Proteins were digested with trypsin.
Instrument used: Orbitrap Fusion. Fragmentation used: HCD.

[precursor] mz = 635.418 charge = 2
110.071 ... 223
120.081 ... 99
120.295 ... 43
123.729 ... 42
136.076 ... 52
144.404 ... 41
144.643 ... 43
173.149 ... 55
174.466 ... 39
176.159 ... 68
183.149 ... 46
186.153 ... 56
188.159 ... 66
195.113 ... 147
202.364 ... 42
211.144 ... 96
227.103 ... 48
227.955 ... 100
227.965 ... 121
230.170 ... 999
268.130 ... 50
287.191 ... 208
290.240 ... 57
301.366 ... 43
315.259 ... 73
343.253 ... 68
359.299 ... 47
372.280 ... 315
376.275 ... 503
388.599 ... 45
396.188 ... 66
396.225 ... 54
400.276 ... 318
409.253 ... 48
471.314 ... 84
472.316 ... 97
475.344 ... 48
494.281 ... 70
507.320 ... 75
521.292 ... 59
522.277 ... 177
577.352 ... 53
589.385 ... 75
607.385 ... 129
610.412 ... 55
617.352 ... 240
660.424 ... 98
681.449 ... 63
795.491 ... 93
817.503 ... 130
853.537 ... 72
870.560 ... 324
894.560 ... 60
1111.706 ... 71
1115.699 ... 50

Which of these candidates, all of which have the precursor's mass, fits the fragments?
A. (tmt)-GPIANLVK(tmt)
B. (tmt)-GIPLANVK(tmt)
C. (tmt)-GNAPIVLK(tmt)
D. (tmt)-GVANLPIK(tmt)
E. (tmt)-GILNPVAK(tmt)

Result: B, (tmt)-GIPLANVK(tmt). Matching b and y ions: 5 for A, 11 for B, 3 for C, 3 for D and 5 for E.

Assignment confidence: 99%
Ions assigned: 376.275 y1 | 475.344 y2 | 589.385 y3 | 660.424 y4 | 870.560 y6 | 287.191 b1 | 400.276 b2 | 610.412 b4 | 681.449 b5 | 795.491 b6 | 894.560 b7 | 853.537 y6-NH3 | 372.280 a2 | 396.225 internal-PLAN | 230.170 whole tag